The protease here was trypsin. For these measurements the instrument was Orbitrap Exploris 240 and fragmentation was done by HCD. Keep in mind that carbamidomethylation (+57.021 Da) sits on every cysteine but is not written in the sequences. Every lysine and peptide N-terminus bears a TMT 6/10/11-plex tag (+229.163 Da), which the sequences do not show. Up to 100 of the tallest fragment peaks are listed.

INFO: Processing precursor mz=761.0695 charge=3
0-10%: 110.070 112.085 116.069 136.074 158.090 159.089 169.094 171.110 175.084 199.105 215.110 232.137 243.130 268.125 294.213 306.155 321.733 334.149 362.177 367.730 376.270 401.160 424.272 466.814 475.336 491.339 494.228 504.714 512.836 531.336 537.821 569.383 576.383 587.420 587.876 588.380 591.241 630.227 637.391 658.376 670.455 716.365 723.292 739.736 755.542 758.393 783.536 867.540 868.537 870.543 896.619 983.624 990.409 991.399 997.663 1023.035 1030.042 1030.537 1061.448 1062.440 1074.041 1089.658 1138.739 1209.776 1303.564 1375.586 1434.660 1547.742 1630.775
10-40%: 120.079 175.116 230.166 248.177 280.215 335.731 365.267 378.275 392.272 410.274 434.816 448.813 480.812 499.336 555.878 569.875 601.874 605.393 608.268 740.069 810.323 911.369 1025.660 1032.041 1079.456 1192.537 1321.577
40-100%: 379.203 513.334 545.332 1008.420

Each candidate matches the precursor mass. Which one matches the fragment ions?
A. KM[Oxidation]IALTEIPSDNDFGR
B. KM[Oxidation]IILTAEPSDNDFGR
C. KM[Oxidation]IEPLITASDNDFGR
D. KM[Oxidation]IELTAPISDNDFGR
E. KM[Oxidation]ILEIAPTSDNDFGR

E.

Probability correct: 99%
What each peak is: y1 +R (175.116); y2 +G (232.137); y3 +F (379.203); y4 +D (494.228); y5 +N (608.268); y6 +D (723.292); y7 +S (810.323); y8 +T (911.369); y9 +P (1008.420); y9(2+) (504.714); y10 +A (1079.456); y11 +I (1192.537); y12 +E (1321.577); y13 +L (1434.660); y14 +I (1547.742); b1 +K (587.420); b1(2+) (294.213); b2(2+) +M[Oxidation] (367.730); b3(2+) +I (424.272); b4(2+) +L (480.812); b5 +E (1089.658); b5(2+) (545.332); b6(2+) +I (601.874); b7(2+) +A (637.391); y1-NH3 (158.090); y2-NH3 (215.110); y3-NH3 (362.177); y5-NH3 (591.241); y9-H2O (990.409); y9-NH3 (991.399); y10-H2O (1061.448); y10-NH3 (1062.440); y12-H2O (1303.564); y15-CH4SO (1630.775); b2-CH4SO (670.455); b3-CH4SO (783.536); b4-CH4SO (896.619); b5-CH4SO (1025.660); b6-CH4SO (1138.739); b7-CH4SO (1209.776); p-CH4SO(3+) (739.736); AP internal (169.094); PT-CO internal (171.110); PT internal (199.105); LE internal (243.130); PTSD internal (401.160); PTSDND internal (630.227); immonium R-NH3 (112.085); immonium F (120.079); intact tag (230.166); p-CH4SO(3+) isotope (740.069)